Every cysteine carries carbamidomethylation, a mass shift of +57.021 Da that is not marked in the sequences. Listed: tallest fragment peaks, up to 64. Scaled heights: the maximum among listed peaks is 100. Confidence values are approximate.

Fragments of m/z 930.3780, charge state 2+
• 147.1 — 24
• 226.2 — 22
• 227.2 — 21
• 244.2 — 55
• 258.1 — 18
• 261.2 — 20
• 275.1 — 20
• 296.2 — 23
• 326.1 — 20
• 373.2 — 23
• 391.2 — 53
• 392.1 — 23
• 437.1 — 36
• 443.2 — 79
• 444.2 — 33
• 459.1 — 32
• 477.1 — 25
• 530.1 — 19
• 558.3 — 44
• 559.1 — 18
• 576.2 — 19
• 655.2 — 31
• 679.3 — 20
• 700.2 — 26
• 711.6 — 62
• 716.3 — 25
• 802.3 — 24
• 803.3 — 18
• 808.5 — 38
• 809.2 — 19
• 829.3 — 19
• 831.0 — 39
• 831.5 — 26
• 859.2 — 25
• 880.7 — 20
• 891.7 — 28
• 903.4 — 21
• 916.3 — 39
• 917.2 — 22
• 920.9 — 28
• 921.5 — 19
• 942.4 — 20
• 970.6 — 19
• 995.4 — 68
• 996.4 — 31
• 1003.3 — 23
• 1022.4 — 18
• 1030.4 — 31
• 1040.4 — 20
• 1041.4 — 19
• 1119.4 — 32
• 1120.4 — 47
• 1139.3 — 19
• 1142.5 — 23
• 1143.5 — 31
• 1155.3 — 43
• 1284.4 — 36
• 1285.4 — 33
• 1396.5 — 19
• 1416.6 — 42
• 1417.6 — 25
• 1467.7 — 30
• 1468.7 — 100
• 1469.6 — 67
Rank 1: [Gln->pyro-Glu]-QYDSVECPFCDEVTK [fairly confident]
Calculated monoisotopic mass: 1858.7390 Da
Mass error: +1.3 ppm
Bonds covered: 6 of 14
From protein: Cyclin-dependent kinase 9 (Cdk9, Q99J95)
Measured neutral mass: 1858.741 Da
Order not fixed by the main ion series: Q1-Y2, D3-S4, P8-T14
Fragment matches:
| m/z | ion |
|---|---|
| 995.4 | y8 |
| 558.3 | b5-H2O |
| 1155.3 | y9 |
| 1284.4 | y10 |
| 1285.4 | y10 isotope |
| 459.1 | b4-H2O |
| 996.4 | y8 isotope |
| 477.1 | b4 |
| 147.1 | y1 |
| 275.1 | b2 |
| 576.2 | b5 |
| 921.5 | precursor-H2O²⁺ |
| 258.1 | b2-NH3 |

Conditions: Taxonomy: Mus musculus. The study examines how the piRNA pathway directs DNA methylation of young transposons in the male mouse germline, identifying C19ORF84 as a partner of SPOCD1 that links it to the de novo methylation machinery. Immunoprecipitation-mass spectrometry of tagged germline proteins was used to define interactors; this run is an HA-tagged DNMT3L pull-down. Proteins were digested with trypsin. Instrument: Orbitrap Fusion Lumos (fragmentation by HCD). Expect fragment mass errors of up to 0.5 m/z.